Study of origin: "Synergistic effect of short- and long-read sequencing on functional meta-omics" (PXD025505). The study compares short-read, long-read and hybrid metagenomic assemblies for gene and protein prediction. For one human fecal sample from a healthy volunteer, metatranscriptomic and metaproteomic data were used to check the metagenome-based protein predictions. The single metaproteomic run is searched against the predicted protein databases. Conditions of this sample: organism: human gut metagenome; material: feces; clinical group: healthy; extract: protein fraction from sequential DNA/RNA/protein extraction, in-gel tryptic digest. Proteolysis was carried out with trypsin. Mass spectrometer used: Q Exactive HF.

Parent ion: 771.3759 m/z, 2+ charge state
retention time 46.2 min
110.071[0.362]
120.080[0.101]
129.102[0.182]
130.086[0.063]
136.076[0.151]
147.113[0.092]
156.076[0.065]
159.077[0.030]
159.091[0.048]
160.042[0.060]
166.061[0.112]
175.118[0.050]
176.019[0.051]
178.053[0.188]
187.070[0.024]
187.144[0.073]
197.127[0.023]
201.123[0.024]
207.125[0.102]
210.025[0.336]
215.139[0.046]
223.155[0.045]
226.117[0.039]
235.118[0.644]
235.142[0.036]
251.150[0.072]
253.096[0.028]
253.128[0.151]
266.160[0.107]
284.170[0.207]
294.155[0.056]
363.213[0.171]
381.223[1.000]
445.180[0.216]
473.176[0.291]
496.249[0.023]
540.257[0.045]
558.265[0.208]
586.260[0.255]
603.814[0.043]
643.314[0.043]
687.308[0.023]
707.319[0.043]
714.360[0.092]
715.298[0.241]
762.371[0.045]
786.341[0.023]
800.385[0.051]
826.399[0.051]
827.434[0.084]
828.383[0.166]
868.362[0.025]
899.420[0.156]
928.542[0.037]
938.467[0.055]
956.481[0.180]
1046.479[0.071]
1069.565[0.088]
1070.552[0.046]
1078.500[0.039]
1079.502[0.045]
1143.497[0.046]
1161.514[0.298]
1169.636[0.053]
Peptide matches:
* YGDHIELAFDPHK | 99%
Molecular formula: C71H100N18O21 | Bond coverage: 10 of 12 | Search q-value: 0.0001 | Neutral mass: 1540.737 Da | Order not fixed by the main ion series: Y1-D3
Marked peaks:
- imm. H, 110.071
- imm. F, 120.080
- y1-H2O, 129.102
- y1-NH3, 130.086
- imm. Y, 136.076
- y1, 147.113
- int(HI-CO), 223.155
- int(PH), 235.118
- int(HI), 251.150
- y2-H2O, 266.160
- y2, 284.170
- y3-H2O, 363.213
- y3, 381.223
- a4, 445.180
- b4, 473.176
- y4, 496.249
- a5, 558.265
- b5, 586.260
- y10++, 603.814
- y5, 643.314
- a6, 687.308
- y6, 714.360
- b6, 715.298
- parent-H2O++, 762.371
- a7, 800.385
- y7, 827.434
- b7, 828.383
- b8, 899.420
- y8-H2O, 938.467
- y8, 956.481
- b9, 1046.479
- y9, 1069.565
- b10-H2O, 1143.497
- b10, 1161.514